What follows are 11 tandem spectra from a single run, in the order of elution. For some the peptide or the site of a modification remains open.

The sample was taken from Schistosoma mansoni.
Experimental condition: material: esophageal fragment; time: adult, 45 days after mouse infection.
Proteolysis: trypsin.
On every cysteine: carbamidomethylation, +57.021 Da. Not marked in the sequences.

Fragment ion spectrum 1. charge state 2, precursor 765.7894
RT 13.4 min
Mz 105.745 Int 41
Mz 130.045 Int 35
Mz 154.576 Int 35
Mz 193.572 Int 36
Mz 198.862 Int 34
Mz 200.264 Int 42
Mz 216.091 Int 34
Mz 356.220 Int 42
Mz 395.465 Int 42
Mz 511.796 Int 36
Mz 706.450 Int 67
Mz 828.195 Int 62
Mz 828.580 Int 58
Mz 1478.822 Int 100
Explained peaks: -
Proposed peptide: none found

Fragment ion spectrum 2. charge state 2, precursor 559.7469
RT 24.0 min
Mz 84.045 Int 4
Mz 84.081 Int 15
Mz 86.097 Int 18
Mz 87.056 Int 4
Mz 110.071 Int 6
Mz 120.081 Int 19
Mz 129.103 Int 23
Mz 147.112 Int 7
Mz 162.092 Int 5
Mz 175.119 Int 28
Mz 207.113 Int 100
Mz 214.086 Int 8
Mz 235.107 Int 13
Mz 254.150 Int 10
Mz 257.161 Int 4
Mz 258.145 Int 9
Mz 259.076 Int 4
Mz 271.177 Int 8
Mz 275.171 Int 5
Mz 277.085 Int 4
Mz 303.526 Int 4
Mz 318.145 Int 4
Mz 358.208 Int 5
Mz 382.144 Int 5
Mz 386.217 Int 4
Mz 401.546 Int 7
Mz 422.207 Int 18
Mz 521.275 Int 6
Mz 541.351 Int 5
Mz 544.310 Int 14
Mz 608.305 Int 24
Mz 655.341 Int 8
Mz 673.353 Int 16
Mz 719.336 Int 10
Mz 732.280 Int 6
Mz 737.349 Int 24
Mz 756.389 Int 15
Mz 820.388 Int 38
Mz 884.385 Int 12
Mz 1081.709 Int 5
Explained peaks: -
Proposed peptide: no confident match

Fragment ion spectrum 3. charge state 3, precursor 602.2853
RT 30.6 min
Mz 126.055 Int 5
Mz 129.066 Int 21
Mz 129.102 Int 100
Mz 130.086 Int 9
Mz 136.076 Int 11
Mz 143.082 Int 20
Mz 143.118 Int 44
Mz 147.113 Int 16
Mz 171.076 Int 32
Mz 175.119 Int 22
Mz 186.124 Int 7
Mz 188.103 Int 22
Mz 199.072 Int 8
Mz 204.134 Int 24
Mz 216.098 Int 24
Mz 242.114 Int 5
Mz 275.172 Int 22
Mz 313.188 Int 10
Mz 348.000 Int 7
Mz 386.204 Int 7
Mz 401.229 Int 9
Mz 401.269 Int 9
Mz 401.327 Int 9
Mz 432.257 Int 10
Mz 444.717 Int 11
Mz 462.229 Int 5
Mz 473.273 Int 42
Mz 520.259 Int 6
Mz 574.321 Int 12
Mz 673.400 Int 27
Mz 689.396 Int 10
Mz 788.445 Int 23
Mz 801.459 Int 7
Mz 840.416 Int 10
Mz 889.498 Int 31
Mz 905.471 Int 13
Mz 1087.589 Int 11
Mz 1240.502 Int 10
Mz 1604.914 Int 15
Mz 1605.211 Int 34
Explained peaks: -
Proposed peptide: unassigned

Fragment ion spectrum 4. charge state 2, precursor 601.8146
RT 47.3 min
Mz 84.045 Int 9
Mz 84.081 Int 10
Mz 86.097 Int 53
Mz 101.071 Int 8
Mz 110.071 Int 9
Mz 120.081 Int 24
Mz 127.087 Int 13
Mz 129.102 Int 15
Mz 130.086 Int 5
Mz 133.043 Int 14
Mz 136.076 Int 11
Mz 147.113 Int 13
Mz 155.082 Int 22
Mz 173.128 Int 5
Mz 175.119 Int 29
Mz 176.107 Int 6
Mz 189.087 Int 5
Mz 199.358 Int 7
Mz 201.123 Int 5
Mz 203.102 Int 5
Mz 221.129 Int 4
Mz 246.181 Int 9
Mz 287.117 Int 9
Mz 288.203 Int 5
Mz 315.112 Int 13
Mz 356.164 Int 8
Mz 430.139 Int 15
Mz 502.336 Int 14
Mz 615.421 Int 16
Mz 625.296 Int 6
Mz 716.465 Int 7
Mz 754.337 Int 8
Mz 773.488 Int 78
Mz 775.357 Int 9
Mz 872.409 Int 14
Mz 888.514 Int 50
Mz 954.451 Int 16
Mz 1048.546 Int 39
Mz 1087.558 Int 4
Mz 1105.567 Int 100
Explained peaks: -
Proposed peptide: no confident match

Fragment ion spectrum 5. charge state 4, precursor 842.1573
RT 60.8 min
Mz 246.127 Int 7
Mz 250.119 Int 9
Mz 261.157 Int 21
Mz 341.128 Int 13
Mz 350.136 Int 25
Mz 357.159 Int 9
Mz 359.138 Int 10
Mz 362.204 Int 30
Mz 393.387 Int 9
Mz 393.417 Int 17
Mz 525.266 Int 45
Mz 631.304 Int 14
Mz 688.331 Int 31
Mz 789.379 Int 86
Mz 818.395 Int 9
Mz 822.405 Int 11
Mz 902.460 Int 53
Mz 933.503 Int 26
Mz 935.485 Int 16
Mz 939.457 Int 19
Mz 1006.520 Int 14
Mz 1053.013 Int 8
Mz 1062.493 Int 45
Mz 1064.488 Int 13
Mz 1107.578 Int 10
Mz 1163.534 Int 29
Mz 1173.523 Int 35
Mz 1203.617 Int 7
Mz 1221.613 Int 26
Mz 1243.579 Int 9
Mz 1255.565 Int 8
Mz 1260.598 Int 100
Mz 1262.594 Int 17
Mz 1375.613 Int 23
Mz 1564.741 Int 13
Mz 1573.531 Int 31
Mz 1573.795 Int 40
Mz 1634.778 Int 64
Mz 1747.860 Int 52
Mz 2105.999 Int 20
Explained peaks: -
Proposed peptide: no confident match
Seems to contain ions of: KKDFETAITHYDNAIELDPTCITYYTNK [z=4] - y2 261.157, y3 362.204, y4 525.266, y5 688.331, y6 789.379, y7 902.460, b8 933.503, y8 1062.493, y9 1163.534, y10 1260.598, y11 1375.613, b14 1634.778, b15 1747.860

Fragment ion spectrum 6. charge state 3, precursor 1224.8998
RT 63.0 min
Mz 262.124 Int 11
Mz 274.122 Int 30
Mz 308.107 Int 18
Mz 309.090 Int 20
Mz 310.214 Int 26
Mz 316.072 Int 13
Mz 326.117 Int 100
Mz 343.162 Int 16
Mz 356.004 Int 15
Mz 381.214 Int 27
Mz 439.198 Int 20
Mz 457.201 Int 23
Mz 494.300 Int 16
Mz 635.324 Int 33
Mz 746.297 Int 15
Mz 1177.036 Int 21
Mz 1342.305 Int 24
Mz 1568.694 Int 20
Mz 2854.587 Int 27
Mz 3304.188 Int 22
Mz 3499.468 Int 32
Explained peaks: -
Proposed peptide: unidentified

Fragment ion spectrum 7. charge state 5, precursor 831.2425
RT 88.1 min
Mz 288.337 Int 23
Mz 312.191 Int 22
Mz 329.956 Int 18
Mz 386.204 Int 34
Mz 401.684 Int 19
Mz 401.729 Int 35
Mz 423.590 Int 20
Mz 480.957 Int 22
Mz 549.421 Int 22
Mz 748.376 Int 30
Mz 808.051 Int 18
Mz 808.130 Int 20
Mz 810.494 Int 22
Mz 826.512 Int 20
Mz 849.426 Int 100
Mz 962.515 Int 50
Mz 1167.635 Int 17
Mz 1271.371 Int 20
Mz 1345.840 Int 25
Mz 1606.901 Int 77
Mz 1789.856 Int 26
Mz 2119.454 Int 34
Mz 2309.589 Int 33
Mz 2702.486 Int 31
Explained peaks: -
Proposed peptide: unassigned

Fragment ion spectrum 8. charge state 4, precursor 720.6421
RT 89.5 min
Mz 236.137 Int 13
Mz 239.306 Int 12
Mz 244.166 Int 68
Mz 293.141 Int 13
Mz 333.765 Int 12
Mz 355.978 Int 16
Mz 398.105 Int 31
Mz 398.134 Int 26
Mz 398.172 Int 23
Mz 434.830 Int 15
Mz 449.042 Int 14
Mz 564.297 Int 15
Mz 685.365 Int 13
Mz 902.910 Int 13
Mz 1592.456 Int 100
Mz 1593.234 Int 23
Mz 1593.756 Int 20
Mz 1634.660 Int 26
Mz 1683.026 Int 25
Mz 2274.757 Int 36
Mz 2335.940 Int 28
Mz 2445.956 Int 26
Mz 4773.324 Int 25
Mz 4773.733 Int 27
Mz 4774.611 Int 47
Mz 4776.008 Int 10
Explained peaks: -
Proposed peptide: unknown

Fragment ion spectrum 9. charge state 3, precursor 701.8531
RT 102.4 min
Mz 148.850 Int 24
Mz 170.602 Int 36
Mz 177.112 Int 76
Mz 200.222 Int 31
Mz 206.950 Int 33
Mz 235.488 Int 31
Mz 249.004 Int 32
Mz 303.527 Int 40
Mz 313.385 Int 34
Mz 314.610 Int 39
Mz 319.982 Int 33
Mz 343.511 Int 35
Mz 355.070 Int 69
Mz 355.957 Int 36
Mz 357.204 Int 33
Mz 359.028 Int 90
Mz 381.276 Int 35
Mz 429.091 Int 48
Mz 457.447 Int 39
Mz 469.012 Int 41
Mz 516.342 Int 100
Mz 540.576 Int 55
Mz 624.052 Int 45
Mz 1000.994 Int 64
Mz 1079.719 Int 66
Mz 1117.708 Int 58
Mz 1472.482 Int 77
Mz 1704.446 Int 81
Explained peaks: -
Proposed peptide: unassigned

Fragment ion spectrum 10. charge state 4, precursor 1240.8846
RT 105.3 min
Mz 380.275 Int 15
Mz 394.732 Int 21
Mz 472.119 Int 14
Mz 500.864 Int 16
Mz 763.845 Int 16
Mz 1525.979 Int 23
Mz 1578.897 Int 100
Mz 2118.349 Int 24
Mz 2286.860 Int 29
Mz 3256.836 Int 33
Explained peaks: -
Proposed peptide: none found

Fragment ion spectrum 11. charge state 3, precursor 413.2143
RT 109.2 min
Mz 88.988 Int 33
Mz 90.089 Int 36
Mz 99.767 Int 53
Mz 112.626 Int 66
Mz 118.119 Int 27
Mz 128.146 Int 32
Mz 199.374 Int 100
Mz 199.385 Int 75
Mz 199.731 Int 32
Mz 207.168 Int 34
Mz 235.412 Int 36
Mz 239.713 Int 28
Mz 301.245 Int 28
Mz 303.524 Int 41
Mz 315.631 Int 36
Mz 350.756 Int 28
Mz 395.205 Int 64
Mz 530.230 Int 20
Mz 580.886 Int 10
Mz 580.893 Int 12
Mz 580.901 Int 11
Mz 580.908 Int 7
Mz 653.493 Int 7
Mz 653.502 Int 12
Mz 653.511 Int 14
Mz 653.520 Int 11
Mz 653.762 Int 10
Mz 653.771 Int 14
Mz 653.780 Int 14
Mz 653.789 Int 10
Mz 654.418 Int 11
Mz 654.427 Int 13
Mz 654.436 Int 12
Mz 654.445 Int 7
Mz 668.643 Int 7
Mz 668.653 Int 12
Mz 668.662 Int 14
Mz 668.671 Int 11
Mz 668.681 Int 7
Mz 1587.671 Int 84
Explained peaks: -
Proposed peptide: no confident match